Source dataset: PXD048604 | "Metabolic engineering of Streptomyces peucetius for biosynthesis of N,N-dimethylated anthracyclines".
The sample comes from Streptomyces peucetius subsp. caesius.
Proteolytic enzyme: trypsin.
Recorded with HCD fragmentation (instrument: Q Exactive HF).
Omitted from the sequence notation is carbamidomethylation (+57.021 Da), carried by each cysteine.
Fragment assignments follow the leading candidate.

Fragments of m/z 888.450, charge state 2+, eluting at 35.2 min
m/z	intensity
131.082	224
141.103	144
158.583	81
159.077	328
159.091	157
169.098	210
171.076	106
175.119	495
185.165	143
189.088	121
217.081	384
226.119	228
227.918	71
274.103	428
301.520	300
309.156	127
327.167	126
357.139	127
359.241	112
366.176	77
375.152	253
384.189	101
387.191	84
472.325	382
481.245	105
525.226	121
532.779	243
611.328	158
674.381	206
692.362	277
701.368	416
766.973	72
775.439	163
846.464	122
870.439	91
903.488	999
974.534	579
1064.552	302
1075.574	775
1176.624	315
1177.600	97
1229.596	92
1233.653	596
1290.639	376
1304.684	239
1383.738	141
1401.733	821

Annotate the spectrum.
  175.12 y1
  472.33 y4
  674.38 y6
  775.44 y7
  846.46 y8
  903.49 y9
  974.53 y10
  1075.57 y11
  1176.62 y12
  1233.65 y13
  1304.68 y14
  1401.73 y15
  701.37 y15++
  159.08 b2
  274.10 b3
  375.15 b4
  1383.74 y15-H2O
  692.36 y15-H2O++
  357.14 b4-H2O
  525.23 b6-H2O
  131.08 a2
  141.10 internal PA-CO
  169.10 internal PA
  171.08 internal TS-H2O
  189.09 internal TS
  217.08 internal DT
  226.12 internal PAG
  327.17 internal TPAG

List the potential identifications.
{"SADTPAGTTAGATSDALIR": 0.90}

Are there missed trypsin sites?
Missed cleavages: none.

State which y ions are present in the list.
y1, y4, y6, y7, y8, y9, y10, y11, y12, y13, y14 and y15.

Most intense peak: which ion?
The peak at m/z 903.488 is assigned to y9, which represents the last 9 residues (GATSDALIR), charge 1+.

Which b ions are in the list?
b2, b3 and b4.